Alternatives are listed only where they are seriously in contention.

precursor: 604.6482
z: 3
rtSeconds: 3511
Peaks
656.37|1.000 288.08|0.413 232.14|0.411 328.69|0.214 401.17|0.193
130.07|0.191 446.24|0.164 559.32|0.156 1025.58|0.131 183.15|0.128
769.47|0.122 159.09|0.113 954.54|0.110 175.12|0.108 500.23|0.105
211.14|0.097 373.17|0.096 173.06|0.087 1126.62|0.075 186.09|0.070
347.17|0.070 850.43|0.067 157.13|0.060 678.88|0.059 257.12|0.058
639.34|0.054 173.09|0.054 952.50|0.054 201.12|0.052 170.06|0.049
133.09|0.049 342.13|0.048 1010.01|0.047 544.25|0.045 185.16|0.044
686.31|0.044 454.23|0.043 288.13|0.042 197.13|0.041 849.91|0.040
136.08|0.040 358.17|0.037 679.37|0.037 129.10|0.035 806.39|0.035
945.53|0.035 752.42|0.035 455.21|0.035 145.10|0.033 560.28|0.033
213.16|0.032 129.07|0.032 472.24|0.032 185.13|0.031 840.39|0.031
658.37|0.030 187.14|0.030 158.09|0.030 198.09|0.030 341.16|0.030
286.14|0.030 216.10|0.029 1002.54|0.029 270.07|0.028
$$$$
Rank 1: DGDLVWTAGQLPLVDGR (0.99)
Mods: none | Molecular formula: C80H126N22O26 | Share of listed intensity explained: 75% | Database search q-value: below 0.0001 | Species: Frankia alni | Measured neutral mass: 1810.923 Da | Residues whose order the peaks leave open: D1-G2, G9-L11
Assignments:
m/z 175.12: y1
m/z 232.14: y2
m/z 347.17: y3
m/z 446.24: y4
m/z 559.32: y5
m/z 656.37: y6
m/z 328.69: y6++
m/z 954.54: y9
m/z 1025.58: y10
m/z 1126.62: y11
m/z 173.06: b2
m/z 288.08: b3
m/z 401.17: b4
m/z 500.23: b5
m/z 686.31: b6
m/z 158.09: y1-NH3
m/z 639.34: y6-NH3
m/z 752.42: y7-NH3
m/z 270.07: b3-H2O
m/z 840.39: b8-H2O
m/z 373.17: a4
m/z 472.24: a5
m/z 129.07: internal AG
m/z 145.10: internal TA-CO
m/z 173.09: internal TA
m/z 183.15: internal LP-CO
m/z 185.16: internal LV-CO
m/z 186.09: internal GQ
m/z 211.14: internal LP
m/z 213.16: internal LV
m/z 257.12: internal AGQ
m/z 288.13: internal WT
m/z 358.17: internal TAGQ
m/z 159.09: W immonium

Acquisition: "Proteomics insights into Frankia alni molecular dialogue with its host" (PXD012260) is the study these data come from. The biological source of the sample is Frankia alni ACN14a. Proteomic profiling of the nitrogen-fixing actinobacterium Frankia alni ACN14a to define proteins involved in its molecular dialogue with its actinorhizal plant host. Recorded for this sample: strain: ACN14a. Cleavage enzyme: trypsin. Acquired on Q Exactive.